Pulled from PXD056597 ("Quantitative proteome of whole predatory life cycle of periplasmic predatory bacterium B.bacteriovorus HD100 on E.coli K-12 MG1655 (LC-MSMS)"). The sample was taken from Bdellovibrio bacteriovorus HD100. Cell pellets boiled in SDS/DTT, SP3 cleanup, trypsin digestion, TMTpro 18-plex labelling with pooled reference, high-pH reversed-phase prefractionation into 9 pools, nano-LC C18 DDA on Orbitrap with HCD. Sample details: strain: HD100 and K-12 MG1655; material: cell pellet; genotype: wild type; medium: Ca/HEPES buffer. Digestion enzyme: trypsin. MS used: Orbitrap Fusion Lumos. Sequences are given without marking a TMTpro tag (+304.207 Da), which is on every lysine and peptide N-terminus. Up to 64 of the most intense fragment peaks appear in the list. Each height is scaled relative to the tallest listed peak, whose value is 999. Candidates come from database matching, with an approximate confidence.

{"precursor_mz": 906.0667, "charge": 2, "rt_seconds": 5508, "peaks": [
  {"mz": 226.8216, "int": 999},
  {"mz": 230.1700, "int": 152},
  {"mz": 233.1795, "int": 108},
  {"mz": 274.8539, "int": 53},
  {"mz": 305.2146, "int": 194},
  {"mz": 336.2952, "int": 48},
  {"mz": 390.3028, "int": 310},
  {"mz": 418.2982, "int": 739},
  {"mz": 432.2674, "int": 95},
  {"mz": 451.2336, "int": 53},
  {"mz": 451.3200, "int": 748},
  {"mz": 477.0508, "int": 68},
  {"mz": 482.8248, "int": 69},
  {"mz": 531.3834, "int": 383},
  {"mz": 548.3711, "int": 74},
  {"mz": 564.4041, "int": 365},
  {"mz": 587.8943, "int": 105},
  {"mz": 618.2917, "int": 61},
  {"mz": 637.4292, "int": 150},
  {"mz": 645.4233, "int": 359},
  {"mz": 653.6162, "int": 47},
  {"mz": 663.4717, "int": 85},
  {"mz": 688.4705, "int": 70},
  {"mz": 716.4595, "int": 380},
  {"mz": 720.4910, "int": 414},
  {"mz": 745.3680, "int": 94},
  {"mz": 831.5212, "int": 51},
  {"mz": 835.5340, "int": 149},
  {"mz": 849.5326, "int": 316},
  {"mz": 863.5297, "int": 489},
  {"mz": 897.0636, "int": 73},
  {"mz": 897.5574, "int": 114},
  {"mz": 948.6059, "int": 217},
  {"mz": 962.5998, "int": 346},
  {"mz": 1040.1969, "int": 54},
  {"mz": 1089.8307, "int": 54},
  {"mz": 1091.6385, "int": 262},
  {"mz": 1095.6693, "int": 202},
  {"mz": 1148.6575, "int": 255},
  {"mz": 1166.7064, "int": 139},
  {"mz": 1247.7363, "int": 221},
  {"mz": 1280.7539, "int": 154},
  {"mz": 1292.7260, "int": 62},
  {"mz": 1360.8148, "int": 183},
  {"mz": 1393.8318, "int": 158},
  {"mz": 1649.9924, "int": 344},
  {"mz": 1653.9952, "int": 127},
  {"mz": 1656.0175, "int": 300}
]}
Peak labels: 451.32 is y(1)+ +K, 564.40 is y(2)+ +I, 663.47 is y(3)+ +V, 720.49 is y(4)+ +G, 849.53 is y(5)+ +E, 948.61 is y(6)+ +V, 1095.67 is y(7)+ +F, 1166.71 is y(8)+ +A, 1280.75 is y(9)+ +N, 1393.83 is y(10)+ +I, 418.30 is b(1)+ +L, 531.38 is b(2)+ +I, 645.42 is b(3)+ +N, 716.46 is b(4)+ +A, 863.53 is b(5)+ +F, 962.60 is b(6)+ +V, 1091.64 is b(7)+ +E, 1148.66 is b(8)+ +G, 1247.74 is b(9)+ +V, 1360.81 is b(10)+ +I, 831.52 is y(5)-H2O+, 390.30 is a(1)+, 688.47 is a(4)+, 835.53 is a(5)+, 897.06 is prec-H2O++, 897.56 is prec-NH3++, 305.21 is cleaved tag
Interpretation: LINAFVEGVIK
Match probability: 0.99
Lower-ranked matches: none found
Elemental formula: C73[13C]14H145N15[15N]4O21
Precursor mass error: -1.4 ppm
Cleavages seen: 10 of 10
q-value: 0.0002